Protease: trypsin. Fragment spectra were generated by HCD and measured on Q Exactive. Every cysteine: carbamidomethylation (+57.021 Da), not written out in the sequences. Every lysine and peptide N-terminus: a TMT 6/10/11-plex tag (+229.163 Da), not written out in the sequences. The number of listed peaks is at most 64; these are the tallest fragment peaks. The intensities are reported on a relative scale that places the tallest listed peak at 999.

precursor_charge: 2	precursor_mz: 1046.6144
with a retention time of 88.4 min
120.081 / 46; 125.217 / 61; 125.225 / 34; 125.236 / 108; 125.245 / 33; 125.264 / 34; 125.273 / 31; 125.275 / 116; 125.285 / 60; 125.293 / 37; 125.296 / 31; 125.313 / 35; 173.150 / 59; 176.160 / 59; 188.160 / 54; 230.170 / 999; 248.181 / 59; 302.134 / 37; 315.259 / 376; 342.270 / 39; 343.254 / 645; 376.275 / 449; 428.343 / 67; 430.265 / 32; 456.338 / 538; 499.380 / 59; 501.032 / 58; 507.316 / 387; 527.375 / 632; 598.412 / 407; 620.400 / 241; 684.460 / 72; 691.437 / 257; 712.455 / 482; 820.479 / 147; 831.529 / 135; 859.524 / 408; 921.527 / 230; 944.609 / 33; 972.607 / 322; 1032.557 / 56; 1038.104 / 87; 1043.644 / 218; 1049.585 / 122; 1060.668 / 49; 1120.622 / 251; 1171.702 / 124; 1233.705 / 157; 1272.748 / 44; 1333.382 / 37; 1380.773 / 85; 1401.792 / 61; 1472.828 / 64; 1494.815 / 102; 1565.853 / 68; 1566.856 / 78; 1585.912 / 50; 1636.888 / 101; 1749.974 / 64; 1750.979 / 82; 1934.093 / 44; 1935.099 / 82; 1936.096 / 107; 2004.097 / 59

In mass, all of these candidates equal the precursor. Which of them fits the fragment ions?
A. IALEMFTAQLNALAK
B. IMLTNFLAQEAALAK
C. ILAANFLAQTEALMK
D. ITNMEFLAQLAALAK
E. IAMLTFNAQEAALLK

Answer: C

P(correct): 99%
Ion assignments:
m/z 120.081: immonium F
m/z 230.170: whole tag
m/z 302.134: int TEA
m/z 315.259: a1
m/z 343.254: b1
m/z 376.275: y1
m/z 428.343: a2
m/z 456.338: b2
m/z 499.380: a3
m/z 507.316: y2
m/z 527.375: b3
m/z 598.412: b4
m/z 620.400: y3
m/z 684.460: a5
m/z 691.437: y4
m/z 712.455: b5
m/z 820.479: y5
m/z 831.529: a6
m/z 859.524: b6
m/z 921.527: y6
m/z 944.609: a7
m/z 972.607: b7
m/z 1032.557: y7-NH3
m/z 1038.104: p-NH3++
m/z 1043.644: b8
m/z 1049.585: y7
m/z 1120.622: y8
m/z 1171.702: b9
m/z 1233.705: y9
m/z 1272.748: b10
m/z 1380.773: y10
m/z 1401.792: b11
m/z 1472.828: b12
m/z 1494.815: y11
m/z 1565.853: y12
m/z 1566.856: y12 13C
m/z 1585.912: b13
m/z 1636.888: y13
m/z 1749.974: y14
m/z 1750.979: y14 13C